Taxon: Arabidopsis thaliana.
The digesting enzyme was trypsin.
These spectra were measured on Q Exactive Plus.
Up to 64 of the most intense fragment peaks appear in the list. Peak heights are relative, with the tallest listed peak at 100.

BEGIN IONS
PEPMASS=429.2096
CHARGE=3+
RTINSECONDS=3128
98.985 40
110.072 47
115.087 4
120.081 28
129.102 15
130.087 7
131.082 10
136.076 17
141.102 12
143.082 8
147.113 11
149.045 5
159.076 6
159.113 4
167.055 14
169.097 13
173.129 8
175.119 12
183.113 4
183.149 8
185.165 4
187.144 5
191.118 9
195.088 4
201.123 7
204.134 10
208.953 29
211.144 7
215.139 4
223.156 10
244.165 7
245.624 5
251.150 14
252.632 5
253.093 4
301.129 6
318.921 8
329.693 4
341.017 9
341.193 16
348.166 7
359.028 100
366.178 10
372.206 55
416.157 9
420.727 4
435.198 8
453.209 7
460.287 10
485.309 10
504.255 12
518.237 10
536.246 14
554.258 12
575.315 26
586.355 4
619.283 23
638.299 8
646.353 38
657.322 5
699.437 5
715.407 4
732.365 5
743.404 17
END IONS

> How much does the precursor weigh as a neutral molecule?
A neutral mass of 1284.607 Da follows from (m/z − 1.00728) × 3.

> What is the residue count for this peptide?
Peptide length = 11 residues.

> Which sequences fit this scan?
HLDSTLDYHGK
P(correct): 99%

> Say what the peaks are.
110.07: imm. H, 129.10: y1-18, 130.09: y1-17, 136.08: imm. Y, 147.11: y1, 204.13: y2, 223.16: a2, 251.15: b2, 252.63: y4(2+), 341.19: y3, 348.17: b3-18, 366.18: b3, 416.16: internal DYH, 435.20: b4-18, 453.21: b4, 504.26: y4, 518.24: y9(2+), 536.25: b5-18, 554.26: b5, 619.28: y5, 732.37: y6